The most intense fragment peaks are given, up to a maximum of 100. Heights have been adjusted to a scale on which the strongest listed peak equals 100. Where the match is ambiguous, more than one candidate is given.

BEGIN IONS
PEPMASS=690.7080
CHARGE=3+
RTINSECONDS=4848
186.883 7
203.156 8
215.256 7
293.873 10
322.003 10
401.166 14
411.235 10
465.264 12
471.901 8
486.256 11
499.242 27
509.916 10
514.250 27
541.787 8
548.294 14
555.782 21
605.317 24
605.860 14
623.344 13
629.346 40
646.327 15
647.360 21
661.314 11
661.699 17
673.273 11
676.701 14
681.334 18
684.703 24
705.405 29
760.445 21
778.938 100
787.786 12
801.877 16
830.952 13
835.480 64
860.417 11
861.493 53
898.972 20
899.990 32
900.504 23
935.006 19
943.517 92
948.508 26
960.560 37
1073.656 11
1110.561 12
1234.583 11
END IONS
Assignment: not identified
Neutral mass: 2069.102 Da

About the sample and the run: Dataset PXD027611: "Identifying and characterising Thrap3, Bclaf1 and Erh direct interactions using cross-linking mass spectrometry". The sample was taken from Mus musculus. Recorded for this sample: strain: mouse embryonic stem cells; material: nuclear extract; treatment: DSSO cross-linking; extract: anti-ARID1A immunoprecipitation, high-pH reversed-phase fractionated. Protease used: trypsin. MS/MS on Orbitrap Fusion Lumos, fragmentation by CID.